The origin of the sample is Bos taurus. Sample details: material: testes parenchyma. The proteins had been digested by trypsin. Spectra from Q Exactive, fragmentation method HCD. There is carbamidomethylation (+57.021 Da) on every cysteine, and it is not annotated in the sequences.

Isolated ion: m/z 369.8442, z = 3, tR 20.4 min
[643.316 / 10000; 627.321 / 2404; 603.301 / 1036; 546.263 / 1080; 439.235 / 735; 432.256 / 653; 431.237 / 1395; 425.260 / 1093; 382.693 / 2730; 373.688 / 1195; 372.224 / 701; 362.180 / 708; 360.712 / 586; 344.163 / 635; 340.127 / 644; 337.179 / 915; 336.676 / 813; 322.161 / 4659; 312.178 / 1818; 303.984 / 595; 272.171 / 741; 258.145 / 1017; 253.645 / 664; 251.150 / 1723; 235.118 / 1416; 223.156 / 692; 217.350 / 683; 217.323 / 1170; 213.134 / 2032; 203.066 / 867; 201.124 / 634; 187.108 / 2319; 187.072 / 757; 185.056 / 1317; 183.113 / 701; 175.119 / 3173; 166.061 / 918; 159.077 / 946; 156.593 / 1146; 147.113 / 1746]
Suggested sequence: DDLHSDLHR (99%)
PTMs: none; Chemical formula: C45H70N16O17; Calculated monoisotopic mass: 1106.5105 Da; Explained intensity: 30%; Precursor neutral mass: 1106.511 Da
Annotated peaks: 156.59 = y2++ | 175.12 = y1 | 203.07 = a2 | 213.13 = y3++ | 312.18 = y2 | 340.13 = internal HSD | 373.69 = y6-H2O++ | 382.69 = y6++ | 425.26 = y3 | 439.24 = y7++ | 627.32 = y5